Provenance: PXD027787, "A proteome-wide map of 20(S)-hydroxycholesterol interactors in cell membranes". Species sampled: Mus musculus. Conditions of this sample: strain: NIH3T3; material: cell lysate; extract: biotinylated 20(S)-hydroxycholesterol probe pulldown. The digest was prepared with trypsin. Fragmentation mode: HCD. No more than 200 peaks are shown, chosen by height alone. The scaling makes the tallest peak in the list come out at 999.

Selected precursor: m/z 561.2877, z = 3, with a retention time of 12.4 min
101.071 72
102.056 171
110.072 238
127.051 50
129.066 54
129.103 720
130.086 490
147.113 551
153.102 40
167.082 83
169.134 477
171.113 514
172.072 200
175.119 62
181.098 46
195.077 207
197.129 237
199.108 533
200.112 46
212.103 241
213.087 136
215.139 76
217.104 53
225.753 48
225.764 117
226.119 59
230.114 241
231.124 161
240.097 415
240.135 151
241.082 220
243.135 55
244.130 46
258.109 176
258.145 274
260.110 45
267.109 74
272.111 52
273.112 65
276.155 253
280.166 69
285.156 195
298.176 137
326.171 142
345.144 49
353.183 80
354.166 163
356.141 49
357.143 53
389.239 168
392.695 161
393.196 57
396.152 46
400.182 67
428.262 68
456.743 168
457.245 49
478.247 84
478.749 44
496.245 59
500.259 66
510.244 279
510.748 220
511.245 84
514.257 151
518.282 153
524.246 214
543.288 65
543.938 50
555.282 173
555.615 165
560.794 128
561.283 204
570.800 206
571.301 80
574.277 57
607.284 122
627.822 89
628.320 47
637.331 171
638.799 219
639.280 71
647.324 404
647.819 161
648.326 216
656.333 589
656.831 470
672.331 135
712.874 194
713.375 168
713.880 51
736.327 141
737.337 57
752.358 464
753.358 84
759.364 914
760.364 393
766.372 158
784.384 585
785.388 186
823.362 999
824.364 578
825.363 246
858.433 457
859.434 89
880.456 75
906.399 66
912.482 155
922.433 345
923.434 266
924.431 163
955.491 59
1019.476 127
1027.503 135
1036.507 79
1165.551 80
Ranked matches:
#1 QEIGNLDKHEELEK, 90%
Monoisotopic mass: 1680.8319 Da
Share of listed intensity explained: 58%
Species: Mus musculus
Neutral mass: 1680.841 Da
Residues the ladder does not order: Q1-E2
Fragment matches: 101.071 = a1 | 102.056 = imm(E) | 110.072 = imm(H) | 129.103 = y1-H2O | 130.086 = y1-NH3 | 147.113 = y1 | 171.113 = int. IG | 172.072 = int. GN | 215.139 = int. EI-CO | 230.114 = a2 | 240.097 = b2-H2O | 241.082 = b2-NH3 | 243.135 = int. EI | 244.130 = int. DK | 258.109 = b2 | 258.145 = y2-H2O | 267.109 = int. HE | 276.155 = y2 | 285.156 = int. IGN | 353.183 = b3-H2O | 354.166 = b3-NH3 | 389.239 = y3 | 392.695 = y6 2+ | 393.196 = y6 2+ iso1 | 396.152 = int. HEE | 400.182 = int. GNLD | 456.743 = y7 2+ | 457.245 = y7 2+ iso1 | 514.257 = y8 2+ | 518.282 = y4 | 524.246 = b5-H2O | 555.282 = precursor-H2O 3+ | 555.615 = precursor-H2O 3+ iso1 | 561.283 = precursor 3+ | 570.800 = y9 2+ | 571.301 = y9 2+ iso1 | 574.277 = b10-NH3 2+ | 627.822 = y10 2+ | 628.320 = y10 2+ iso1 | 637.331 = b6-H2O | 638.799 = b11-NH3 2+ | 647.324 = y5 | 648.326 = y5 iso1 | 656.333 = y11 2+ | 656.831 = y11 2+ iso1 | 712.874 = y12 2+ | 713.375 = y12 2+ iso1 | 713.880 = y12 2+ iso2 | 752.358 = b7-H2O | 753.358 = b7-H2O iso1 | 759.364 = b13-H2O 2+ | 766.372 = y6-H2O | 784.384 = y6 | 785.388 = y6 iso1 | 880.456 = b8-H2O | 912.482 = y7 | 1027.503 = y8